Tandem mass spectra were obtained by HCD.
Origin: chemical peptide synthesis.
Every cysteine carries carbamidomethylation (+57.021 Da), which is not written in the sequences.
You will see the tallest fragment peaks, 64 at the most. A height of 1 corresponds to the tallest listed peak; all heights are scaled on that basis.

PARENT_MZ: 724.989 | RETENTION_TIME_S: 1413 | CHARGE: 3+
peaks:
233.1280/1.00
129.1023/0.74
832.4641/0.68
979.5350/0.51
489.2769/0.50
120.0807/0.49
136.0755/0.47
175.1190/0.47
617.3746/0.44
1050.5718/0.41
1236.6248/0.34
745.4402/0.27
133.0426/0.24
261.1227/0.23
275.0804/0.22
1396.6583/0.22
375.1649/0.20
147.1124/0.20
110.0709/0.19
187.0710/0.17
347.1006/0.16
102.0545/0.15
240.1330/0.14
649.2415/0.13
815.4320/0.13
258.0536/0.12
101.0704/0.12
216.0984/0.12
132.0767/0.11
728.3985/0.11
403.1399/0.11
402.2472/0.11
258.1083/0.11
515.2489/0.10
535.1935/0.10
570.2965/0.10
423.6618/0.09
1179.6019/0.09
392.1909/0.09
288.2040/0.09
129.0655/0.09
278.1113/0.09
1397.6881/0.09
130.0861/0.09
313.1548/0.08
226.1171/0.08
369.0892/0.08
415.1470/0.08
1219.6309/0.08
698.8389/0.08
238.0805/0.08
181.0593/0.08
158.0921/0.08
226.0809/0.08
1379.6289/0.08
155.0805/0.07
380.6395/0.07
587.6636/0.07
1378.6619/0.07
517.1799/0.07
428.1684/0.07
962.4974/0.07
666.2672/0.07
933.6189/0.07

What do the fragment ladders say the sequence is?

The neutral mass calculated from the precursor m/z 724.989 and charge 3+ is 2171.945 Da.

y fragments, read from the C-terminus, starting with one water and one proton (19.018):
y1 175.1190: +156.1012 = R
y2 288.2040: +113.0850 = L/I
y3 402.2472: +114.0432 = N
y4 489.2769: +87.0297 = S
y5 617.3746: +128.0977 = K
y6 745.4402: +128.0656 = Q
y7 832.4641: +87.0239 = S
y8 979.5350: +147.0709 = F
y9 1050.5718: +71.0368 = A
y10 1179.6019: +129.0301 = E
y11 1236.6248: +57.0229 = G
y12 1396.6583: +160.0335 = C(+57.02)
Delta mass, final y ion to intact peptide (MH+): 776.29 = a gap, left open

Stepping through the b ions from the N-terminus, beginning from a proton (1.007):
b2 261.1227: +260.1154 = tentatively L/I + M(+15.99), or P + Y, order unknown
b3 375.1649: +114.0422 = N
b4 535.1935: +160.0286 = C(+57.02)
b5 649.2415: +114.0480 = N

From b 649.2415, y 1396.6583 and the neutral mass: 128.06 = Q

Reading, N- to C-terminus: <260.1154>NCNQCGEAFSQKSNLR (unresolved stretches are given as masses). L = Leu or Ile.

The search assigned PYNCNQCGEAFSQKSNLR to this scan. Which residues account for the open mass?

260.1154 = PY (calculated 260.116)
Total: 2171.948 Da calculated, 2171.945 Da from the precursor.

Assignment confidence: confident, 99%
Fragment ions:
m/z 175.1190: y1
m/z 288.2040: y2
m/z 402.2472: y3
m/z 489.2769: y4
m/z 617.3746: y5
m/z 745.4402: y6
m/z 832.4641: y7
m/z 979.5350: y8
m/z 1050.5718: y9
m/z 1179.6019: y10
m/z 1236.6248: y11
m/z 1396.6583: y12
m/z 698.8389: y12^2+
m/z 261.1227: b2
m/z 375.1649: b3
m/z 535.1935: b4
m/z 649.2415: b5
m/z 158.0921: y1-17
m/z 728.3985: y6-17
m/z 815.4320: y7-17
m/z 962.4974: y8-17
m/z 1378.6619: y12-18
m/z 1379.6289: y12-17
m/z 517.1799: b4-18
m/z 233.1280: a2
m/z 187.0710: int. GE
m/z 216.0984: int. SQ
m/z 258.1083: int. GEA
m/z 275.0804: int. NC
m/z 278.1113: int. YN
m/z 347.1006: int. CGE
m/z 403.1399: int. CNQ
m/z 101.0704: immonium Q
m/z 102.0545: immonium E
m/z 120.0807: immonium F
m/z 133.0426: immonium C(cam)
m/z 136.0755: immonium Y